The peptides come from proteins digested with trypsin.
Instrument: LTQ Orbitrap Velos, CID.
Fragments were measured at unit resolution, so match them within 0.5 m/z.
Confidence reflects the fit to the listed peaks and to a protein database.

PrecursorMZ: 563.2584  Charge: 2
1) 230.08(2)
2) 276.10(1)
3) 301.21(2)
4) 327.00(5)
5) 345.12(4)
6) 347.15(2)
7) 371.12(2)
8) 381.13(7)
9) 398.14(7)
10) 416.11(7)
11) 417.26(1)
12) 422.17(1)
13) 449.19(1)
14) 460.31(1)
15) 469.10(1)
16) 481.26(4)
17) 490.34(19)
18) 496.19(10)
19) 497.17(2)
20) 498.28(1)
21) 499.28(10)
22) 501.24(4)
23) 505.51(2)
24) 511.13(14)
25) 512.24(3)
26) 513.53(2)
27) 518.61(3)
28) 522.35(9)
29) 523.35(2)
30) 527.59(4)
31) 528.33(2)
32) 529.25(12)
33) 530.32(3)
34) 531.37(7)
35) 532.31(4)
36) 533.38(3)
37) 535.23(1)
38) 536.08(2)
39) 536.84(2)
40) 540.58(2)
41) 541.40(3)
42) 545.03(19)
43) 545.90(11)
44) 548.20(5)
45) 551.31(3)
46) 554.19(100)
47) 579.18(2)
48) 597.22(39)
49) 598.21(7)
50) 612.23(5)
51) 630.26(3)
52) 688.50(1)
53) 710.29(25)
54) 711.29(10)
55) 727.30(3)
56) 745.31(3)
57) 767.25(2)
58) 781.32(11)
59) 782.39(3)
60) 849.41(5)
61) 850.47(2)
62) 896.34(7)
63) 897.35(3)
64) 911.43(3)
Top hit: AGTDAITDSM(ox)K 99%
Elemental formula: C44H76N12O20S | Monoisotopic mass: 1124.5020 Da | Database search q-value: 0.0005 | Measured neutral mass: 1124.502 Da | Residues whose order the peaks leave open: A1-G2, S9-K11
Assigned peaks: 327.00 [b4-H2O] | 345.12 [b4] | 381.13 [y3] | 398.14 [b5-H2O] | 416.11 [b5] | 417.26 [b5 isotope] | 490.34 [y9-H2O++] | 496.19 [y4] | 497.17 [y4 isotope] | 499.28 [y9++] | 501.24 [a6] | 511.13 [b6-H2O] | 512.24 [b6-H2O isotope] | 529.25 [b6] | 530.32 [b6 isotope] | 554.19 [parent-H2O++] | 597.22 [y5] | 598.21 [y5 isotope] | 612.23 [b7-H2O] | 630.26 [b7] | 710.29 [y6] | 711.29 [y6 isotope] | 727.30 [b8-H2O] | 745.31 [b8] | 781.32 [y7] | 782.39 [y7 isotope] | 896.34 [y8] | 897.35 [y8 isotope]